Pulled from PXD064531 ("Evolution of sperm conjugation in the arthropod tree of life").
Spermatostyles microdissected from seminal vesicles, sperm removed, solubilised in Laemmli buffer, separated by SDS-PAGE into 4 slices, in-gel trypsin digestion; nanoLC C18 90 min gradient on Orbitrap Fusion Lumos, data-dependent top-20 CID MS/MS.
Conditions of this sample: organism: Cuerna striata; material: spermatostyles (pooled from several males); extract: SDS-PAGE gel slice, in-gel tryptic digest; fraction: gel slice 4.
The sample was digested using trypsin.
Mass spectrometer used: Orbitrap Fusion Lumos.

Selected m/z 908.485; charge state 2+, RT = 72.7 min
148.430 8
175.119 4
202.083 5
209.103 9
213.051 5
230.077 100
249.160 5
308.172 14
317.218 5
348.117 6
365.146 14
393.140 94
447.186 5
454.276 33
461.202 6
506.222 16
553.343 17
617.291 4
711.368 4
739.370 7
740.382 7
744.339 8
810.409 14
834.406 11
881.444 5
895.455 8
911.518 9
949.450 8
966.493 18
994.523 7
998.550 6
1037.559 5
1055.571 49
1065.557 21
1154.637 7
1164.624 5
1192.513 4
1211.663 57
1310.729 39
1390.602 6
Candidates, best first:
* DNYIVGVGSGSTIVHAVK: 99%
Chemical formula: C80H130N22O26
Calculated monoisotopic mass: 1814.9527 Da
Intensity explained: 75%
Precursor neutral mass: 1814.955 Da
Interpreted peaks: 317.218: y3; 454.276: y4; 553.343: y5; 911.518: y9; 998.550: y10; 1055.571: y11; 1154.637: y12; 1211.663: y13; 1310.729: y14; 230.077: b2; 393.140: b3; 506.222: b4; 1037.559: y11-H2O; 213.051: b2-NH3; 744.339: b7-NH3; 202.083: a2; 365.146: a3; 209.103: internal HA; 308.172: internal VHA